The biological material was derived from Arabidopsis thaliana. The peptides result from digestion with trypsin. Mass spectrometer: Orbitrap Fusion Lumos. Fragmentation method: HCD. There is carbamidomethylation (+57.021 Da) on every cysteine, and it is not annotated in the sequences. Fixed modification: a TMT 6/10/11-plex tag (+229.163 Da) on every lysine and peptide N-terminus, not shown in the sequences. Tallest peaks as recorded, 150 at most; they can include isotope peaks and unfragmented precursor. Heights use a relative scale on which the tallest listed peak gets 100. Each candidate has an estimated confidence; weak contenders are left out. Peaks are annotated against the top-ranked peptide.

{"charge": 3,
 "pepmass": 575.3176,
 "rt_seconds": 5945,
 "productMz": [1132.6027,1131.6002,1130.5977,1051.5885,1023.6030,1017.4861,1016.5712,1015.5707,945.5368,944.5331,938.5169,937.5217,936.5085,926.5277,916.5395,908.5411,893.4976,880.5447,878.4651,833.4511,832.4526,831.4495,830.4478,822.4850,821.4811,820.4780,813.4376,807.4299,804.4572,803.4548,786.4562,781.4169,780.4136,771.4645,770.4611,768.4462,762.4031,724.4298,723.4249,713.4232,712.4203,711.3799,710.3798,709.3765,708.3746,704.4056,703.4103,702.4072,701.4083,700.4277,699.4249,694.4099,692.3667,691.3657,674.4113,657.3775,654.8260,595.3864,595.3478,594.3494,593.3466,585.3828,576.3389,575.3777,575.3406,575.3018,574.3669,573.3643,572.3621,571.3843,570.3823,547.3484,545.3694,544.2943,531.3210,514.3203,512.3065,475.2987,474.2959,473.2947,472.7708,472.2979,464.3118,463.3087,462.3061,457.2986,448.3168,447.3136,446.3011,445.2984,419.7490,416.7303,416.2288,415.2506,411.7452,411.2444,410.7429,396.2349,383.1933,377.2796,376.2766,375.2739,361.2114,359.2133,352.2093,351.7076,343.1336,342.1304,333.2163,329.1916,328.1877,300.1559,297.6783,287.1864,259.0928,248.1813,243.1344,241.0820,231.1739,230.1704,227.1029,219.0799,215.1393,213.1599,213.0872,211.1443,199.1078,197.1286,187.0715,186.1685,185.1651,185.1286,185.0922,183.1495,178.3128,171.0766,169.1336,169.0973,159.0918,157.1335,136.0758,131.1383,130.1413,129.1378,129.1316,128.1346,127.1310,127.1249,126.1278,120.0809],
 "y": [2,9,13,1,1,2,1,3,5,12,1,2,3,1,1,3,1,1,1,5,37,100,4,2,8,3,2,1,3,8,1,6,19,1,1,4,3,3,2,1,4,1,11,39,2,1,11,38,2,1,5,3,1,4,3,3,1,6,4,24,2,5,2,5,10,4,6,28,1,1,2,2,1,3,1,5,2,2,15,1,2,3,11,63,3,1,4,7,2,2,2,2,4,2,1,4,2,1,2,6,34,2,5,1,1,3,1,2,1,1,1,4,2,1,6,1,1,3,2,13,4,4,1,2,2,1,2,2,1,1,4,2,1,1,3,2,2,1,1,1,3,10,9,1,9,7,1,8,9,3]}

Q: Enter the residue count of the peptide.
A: Peptide length = 11 residues.

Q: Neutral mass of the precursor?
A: It comes to 1722.931 Da, via (m/z − 1.00728) × 3.

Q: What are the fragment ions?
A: 126.1278: tag reporter; 127.1249: tag reporter; 127.1310: tag reporter; 128.1346: tag reporter; 129.1316: tag reporter; 129.1378: tag reporter; 130.1413: tag reporter; 131.1383: tag reporter; 157.1335: internal LA-28; 185.1286: internal LA; 185.1651: internal LV-28; 186.1685: internal LV-28+i; 187.0715: internal AD; 213.1599: internal LV; 215.1393: internal EL-28; 219.0799: internal MS; 230.1704: intact tag; 231.1739: intact tag+i; 241.0820: internal EE-18; 243.1344: internal EL; 259.0928: internal EE; 297.6783: y3^2; 300.1559: internal LAD; 333.2163: a1; 361.2114: b1; 376.2766: y1; 377.2796: y1+i; 445.2984: y2-18; 463.3087: y2; 464.3118: y2+i; 474.2959: b2; 475.2987: b2+i; 545.3694: a3; 573.3643: b3; 574.3669: b3+i; 576.3389: y3-18; 594.3494: y3; 595.3478: y3+i; 674.4113: a4; 691.3657: y4-18; 692.3667: y4-18+i; 702.4072: b4; 703.4103: b4+i; 709.3765: y4; 710.3798: y4+i; 711.3799: y4+2i; 762.4031: y5-18; 780.4136: y5; 781.4169: y5+i; 803.4548: a5; 804.4572: a5+i; 813.4376: b5-18; 831.4495: b5; 832.4526: b5+i; 833.4511: b5+2i; 893.4976: y6; 916.5395: a6; 926.5277: b6-18; 944.5331: b6; 945.5368: b6+i; 1015.5707: b7; 1016.5712: b7+i; 1130.5977: b8; 1131.6002: b8+i; 1132.6027: b8+2i

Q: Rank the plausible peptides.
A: MLVEELADMSK
ID confidence: firm, 99%
Other candidates: none